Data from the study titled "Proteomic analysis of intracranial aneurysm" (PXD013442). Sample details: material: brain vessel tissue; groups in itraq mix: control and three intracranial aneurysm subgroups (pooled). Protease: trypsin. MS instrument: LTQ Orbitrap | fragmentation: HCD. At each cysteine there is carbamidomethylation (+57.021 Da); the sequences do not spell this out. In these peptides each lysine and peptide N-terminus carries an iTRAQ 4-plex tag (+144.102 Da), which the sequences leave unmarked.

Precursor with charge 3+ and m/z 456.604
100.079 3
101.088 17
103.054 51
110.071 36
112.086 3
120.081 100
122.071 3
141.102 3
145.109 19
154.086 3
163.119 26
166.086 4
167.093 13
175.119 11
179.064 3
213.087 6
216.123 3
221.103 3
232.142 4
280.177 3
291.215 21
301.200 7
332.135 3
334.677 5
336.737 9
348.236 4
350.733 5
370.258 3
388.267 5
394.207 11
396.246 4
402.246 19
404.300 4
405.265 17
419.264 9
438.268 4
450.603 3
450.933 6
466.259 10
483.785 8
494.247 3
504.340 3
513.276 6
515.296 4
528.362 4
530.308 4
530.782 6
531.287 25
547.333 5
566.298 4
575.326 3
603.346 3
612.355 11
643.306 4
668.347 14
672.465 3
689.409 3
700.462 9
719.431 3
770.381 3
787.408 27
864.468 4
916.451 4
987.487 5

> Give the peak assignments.
110.071 = Imm-H, 112.086 = Imm-R-NH3, 145.109 = whole tag, 175.119 = y1, 232.142 = b1, 301.200 = b3^2+, 334.677 = y5^2+, 350.733 = b4^2+, 402.246 = y3, 419.264 = b5^2+, 450.603 = parent-H2O^3+, 450.933 = parent-NH3^3+, 483.785 = b6^2+, 504.340 = b2, 513.276 = y4-H2O, 531.287 = y4, 668.347 = y5, 672.465 = a4, 700.462 = b4, 864.468 = y7

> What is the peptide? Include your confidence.
SKPVHELNR (high, 99%)